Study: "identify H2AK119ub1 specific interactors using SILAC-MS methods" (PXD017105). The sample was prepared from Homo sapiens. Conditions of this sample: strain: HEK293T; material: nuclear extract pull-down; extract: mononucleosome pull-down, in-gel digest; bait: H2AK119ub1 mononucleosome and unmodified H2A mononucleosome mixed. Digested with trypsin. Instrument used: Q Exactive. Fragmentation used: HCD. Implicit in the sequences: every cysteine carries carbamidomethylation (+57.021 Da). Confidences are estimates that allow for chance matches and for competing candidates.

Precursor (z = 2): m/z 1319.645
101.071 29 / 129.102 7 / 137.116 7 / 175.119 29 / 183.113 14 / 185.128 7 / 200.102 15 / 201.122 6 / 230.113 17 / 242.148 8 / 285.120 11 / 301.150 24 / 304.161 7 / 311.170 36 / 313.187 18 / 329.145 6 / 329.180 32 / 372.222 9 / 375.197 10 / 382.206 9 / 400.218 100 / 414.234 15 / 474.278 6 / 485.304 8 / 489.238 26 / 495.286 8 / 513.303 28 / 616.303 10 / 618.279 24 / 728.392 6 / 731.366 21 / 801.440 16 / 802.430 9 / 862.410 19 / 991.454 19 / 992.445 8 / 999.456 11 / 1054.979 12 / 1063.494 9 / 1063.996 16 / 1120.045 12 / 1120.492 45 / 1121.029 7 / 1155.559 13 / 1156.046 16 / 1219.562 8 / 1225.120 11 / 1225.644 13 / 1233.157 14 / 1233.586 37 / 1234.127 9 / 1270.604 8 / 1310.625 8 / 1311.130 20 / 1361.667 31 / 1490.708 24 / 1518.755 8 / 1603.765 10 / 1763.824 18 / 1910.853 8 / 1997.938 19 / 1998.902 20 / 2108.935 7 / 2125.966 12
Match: VTQAIQSFCLEKIEEMLENAER (0.99)
Molecular formula: C112H184N30O39S2; Calculated mass: 2637.2778 Da; Share of listed intensity explained: 80%; Cleavages seen: 19 of 21; Protein match: Double-strand break repair protein MRE11 (MRE11, P49959); Precursor neutral mass: 2637.275 Da; Order not fixed by the main ion series: V1-T2, C9-L10
Labelled peaks: 101.071: Q immonium, 175.119: y_1, 183.113: b_2-H2O, 185.128: internal AI, 200.102: internal QA, 201.122: b_2, 230.113: internal TQ, 242.148: internal IQ, 301.150: internal TQA, 304.161: y_2, 311.170: b_3-H2O, 313.187: internal QAI, 329.180: b_3, 372.222: a_4, 375.197: y_3, 382.206: b_4-H2O, 400.218: b_4, 414.234: internal TQAI, 485.304: a_5, 489.238: y_4, 495.286: b_5-H2O, 513.303: b_5, 618.279: y_5, 728.392: b_7, 731.366: y_6, 862.410: y_7, 991.454: y_8, 999.456: y_16²⁺, 1054.979: y_17-NH3²⁺, 1063.494: y_17²⁺, 1063.996: y_17²⁺ isotope, 1120.045: y_18²⁺, 1120.492: y_9, 1155.559: y_19²⁺, 1233.586: y_10, 1310.625: precursor-H2O²⁺, 1311.130: precursor-NH3²⁺, 1361.667: y_11, 1490.708: y_12, 1763.824: y_14, 1997.938: y_16, 2108.935: y_17-NH3, 2125.966: y_17